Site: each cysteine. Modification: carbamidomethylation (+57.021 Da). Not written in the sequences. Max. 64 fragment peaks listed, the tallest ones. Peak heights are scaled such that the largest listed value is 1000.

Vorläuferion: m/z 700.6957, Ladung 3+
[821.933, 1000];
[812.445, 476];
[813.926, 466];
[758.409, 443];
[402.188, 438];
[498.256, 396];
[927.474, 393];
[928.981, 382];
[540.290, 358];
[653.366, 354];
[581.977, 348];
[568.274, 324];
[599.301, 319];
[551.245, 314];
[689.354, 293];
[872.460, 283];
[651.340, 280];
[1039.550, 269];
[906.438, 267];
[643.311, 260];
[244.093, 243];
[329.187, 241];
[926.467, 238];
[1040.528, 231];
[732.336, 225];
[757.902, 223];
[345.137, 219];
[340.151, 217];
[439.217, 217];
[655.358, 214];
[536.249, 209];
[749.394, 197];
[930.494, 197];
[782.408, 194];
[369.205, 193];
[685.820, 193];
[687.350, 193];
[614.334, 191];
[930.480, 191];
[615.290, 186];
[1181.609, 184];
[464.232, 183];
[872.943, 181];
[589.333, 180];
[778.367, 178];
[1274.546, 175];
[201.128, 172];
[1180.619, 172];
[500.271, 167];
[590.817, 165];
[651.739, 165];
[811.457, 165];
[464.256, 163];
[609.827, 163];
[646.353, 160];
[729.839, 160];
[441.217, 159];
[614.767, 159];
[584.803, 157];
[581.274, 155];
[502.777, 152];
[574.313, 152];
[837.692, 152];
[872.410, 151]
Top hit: GADLTQLTNFLDGTLS(fo)HIR
Match confidence: highly likely
Calculated monoisotopic mass: 2099.0647 Da
Cleavages seen: 9 of 18
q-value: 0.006
Measured neutral mass: 2099.065 Da
Ion assignments: 540.290 is y4; 653.366 is y5; 811.457 is y7; 926.467 is y8; 1039.550 is y9; 757.902 is y13++; 821.933 is y14++; 872.460 is y15++; 928.981 is y16++; 244.093 is b3; 369.205 is y6-NH3++; 584.803 is y10-H2O++; 749.394 is y13-NH3++; 568.274 is b6-H2O; 782.408 is b8-H2O

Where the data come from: Sample from Adineta vaga. Recorded for this sample: material: whole animal soluble protein extract. The proteins had been digested by trypsin. Which instrument? timsTOF Pro.